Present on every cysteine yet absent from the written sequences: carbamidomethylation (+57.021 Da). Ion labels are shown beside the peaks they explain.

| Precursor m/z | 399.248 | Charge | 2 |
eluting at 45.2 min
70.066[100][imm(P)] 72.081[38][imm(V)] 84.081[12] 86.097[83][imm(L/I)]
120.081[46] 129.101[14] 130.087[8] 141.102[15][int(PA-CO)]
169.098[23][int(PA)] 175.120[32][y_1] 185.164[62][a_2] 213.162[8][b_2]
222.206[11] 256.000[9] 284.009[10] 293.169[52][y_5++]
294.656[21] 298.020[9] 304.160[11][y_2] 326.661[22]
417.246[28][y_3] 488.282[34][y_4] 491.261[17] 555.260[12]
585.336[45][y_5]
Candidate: VLPAIER
Match probability: 99%
Modified residues: none
Molecular formula: C36H64N10O10
Matched intensity: 73%
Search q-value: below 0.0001
Protein: S1 RNA binding domain (SPD_0802, A0A0H2ZMZ1)
Taxon: Streptococcus pneumoniae
Observed mass: 796.481 Da

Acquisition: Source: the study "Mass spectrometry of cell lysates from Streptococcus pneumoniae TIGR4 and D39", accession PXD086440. Species listed for the study: Streptococcus pneumoniae TIGR4 and Streptococcus pneumoniae D39. Recorded for this sample: strain: D39; genotype: wild type; material: cell lysate; extract: size-exclusion fractions 4-5, >10 kDa, SDS-PAGE band. Proteolysis: trypsin. Measured on Q Exactive HF.